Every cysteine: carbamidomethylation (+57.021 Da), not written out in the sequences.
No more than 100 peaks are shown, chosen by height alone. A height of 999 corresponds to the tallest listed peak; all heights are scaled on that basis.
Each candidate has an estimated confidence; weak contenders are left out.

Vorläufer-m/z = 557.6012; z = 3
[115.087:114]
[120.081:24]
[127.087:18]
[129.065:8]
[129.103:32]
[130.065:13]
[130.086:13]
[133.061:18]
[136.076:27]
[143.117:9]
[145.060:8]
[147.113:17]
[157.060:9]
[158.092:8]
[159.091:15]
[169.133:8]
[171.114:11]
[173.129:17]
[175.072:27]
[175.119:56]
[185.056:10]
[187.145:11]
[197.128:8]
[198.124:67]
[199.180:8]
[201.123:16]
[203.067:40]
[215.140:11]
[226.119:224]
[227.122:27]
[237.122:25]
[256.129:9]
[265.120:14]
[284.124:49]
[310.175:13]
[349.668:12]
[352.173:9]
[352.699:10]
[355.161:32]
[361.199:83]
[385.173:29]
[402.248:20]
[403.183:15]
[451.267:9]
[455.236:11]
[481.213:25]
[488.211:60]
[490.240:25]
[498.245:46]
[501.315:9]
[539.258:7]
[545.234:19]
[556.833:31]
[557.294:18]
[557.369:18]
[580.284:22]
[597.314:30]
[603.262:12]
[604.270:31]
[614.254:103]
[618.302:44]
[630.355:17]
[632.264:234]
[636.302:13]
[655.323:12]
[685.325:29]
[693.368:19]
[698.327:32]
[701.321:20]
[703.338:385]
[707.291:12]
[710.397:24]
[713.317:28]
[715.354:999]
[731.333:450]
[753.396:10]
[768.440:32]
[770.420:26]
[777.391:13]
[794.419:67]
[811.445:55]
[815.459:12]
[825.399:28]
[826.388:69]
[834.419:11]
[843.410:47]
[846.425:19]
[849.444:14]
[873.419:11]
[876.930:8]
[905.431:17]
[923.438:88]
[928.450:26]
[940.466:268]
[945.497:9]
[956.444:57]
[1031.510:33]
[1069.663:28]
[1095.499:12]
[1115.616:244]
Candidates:
#1 SREDGSVPQPQEWR (prob. 0.99)
Mods: none
Share of listed intensity explained: 68%
Backbone bonds with an ion: 10 of 13
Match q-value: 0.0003
Species: Enterobacter cloacae
Neutral mass: 1669.782 Da
Residues the ladder does not order: S1-D4
Matched peaks: y5 at 715.354; b7 at 731.333; a7 at 703.338; y7 at 940.466; b6 at 632.264; internal PQ at 226.119; b6-H2O at 614.254; y7-NH3 at 923.438; y2 at 361.199; y6-NH3 at 826.388; internal PQ-CO at 198.124; b4 at 488.211; b9 at 956.444; y1 at 175.119; y6 at 843.410; y4 at 618.302; y5-NH3 at 698.327; internal PQE at 355.161; a6 at 604.270; y6-H2O at 825.399; b7-H2O at 713.317; internal PQ isotope at 227.122; a9 at 928.450; y3 at 490.240; b5 at 545.234; imm W at 159.091; y5-NH3 2+ at 349.668; y1-NH3 at 158.092; internal VP-CO at 169.133; internal VP at 197.128; internal GS at 145.060

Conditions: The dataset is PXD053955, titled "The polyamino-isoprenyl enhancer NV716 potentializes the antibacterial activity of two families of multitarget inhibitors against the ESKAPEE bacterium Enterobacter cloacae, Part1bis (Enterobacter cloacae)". Sample organism: Enterobacter cloacae. Conditions of this sample: strain: ATCC 23355; material: cell lysate; extract: streptavidin enrichment of click-labelled proteins. Protein digestion was performed with trypsin. Recorded on Q Exactive Plus. These are deconvoluted peaks, so an ion of higher charge, the precursor included, can appear at its 1+ m/z.